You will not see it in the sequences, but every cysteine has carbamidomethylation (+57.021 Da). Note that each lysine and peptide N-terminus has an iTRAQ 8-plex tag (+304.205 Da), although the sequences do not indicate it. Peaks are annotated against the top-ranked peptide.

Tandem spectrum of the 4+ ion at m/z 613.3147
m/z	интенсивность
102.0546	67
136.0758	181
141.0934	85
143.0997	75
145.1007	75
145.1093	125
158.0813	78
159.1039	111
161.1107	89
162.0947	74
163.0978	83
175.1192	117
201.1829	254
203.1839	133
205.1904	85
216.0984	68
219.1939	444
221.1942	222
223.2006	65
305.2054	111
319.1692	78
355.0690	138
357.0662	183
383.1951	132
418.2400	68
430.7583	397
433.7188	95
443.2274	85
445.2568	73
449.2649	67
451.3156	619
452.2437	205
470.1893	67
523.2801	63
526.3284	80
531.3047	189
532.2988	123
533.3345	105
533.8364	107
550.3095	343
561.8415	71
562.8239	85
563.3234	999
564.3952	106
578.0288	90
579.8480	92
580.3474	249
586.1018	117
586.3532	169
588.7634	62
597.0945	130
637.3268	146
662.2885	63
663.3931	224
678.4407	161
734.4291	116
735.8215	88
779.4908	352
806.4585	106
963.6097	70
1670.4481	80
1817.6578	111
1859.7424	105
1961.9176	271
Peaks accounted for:
451.32,y1
564.40,y2
678.44,y3
779.49,y4
963.61,y6
452.24,b1
523.28,b2
637.33,b3
305.21,tag ion
Interpretation: M(ox)ANQTGDSSQM(ox)AITNIK
Estimated probability: 99%
Formula: C86[13C]14H172N28[15N]2O36S2
Intensity explained: 19%
Backbone bonds with an ion: 8 of 16
Measured neutral mass: 2449.230 Da
Stretches of unproven order: Q4-M11, A12-I13

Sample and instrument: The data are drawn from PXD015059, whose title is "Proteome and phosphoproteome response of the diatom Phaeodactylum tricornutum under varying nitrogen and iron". Species: Phaeodactylum tricornutum. Experimental condition: material: cells; fraction: fraction 2. Spectra were acquired on LTQ Orbitrap Velos.